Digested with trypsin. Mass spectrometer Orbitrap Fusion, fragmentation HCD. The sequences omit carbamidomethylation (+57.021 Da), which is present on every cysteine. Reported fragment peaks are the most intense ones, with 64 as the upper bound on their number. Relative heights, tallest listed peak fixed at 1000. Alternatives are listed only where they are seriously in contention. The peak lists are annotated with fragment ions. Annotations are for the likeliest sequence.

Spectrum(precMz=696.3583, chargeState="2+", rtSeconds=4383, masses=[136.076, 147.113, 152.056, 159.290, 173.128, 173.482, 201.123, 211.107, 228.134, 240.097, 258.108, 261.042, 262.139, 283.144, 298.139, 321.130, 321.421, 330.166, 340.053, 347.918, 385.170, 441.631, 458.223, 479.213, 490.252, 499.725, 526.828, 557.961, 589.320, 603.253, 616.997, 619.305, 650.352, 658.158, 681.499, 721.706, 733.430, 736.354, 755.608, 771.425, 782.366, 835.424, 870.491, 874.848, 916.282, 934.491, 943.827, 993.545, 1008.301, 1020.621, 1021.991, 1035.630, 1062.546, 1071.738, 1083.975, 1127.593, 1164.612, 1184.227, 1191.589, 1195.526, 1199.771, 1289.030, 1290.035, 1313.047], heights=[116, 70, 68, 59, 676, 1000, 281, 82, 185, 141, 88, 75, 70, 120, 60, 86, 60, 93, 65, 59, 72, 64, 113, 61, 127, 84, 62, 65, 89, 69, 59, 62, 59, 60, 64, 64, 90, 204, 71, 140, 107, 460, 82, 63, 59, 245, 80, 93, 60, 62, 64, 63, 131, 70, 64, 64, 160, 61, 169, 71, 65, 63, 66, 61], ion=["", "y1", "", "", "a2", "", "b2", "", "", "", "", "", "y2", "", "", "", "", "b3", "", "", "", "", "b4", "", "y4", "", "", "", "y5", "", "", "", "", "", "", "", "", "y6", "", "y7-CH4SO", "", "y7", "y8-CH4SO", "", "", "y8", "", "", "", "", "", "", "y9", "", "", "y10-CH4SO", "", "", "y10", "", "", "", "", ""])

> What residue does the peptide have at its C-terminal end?
K, lysine.

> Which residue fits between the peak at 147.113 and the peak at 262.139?
Taking the difference yields 115.026, in agreement with aspartate (D), residue mass 115.027.

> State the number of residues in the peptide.
12 amino acid residues.

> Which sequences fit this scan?
* TVEQVVM(+15.99)VDIDK: high

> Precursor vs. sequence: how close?
The m/z calculates to 696.3580, so the error is +0.5 ppm.

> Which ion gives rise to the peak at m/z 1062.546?
Ion: y9. m/z: 1062.546. Corresponds to the last 9 residues (QVVMVDIDK), charge 1+.

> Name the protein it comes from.
thermospermine synthase (SPS1m, D5LAY0), residues 103 to 114 (shared; other genes: 1).

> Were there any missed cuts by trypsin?
No, none.